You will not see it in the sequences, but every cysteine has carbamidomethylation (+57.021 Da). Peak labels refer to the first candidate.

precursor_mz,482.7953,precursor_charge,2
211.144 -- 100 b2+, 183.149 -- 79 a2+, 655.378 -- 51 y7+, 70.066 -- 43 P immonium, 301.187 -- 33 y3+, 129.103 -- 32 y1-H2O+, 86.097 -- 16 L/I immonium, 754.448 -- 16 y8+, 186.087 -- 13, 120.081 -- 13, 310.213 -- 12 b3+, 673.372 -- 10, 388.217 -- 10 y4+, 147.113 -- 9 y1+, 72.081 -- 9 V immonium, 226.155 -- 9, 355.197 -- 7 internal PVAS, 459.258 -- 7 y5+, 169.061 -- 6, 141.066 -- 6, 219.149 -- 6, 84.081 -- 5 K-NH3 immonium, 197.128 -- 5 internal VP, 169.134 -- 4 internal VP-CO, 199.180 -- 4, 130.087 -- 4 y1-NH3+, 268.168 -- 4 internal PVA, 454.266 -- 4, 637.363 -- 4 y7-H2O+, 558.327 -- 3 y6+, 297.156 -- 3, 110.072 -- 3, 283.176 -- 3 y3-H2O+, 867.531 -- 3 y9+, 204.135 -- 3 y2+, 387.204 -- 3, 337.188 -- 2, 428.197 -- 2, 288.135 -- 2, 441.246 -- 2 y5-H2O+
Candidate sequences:
  PIVPVASPGK | 0.99
Precursor mass error: +0.8 ppm
Backbone bonds with an ion: 9 of 9
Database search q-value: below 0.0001
Measured neutral mass: 963.576 Da
Residues the ladder does not order: none

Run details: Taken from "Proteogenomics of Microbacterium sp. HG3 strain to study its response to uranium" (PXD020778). This sample is of Microbacterium sp. origin. Experimental condition: strain: HG3. The digestion used trypsin. Tandem mass spectra were obtained on Q Exactive HF.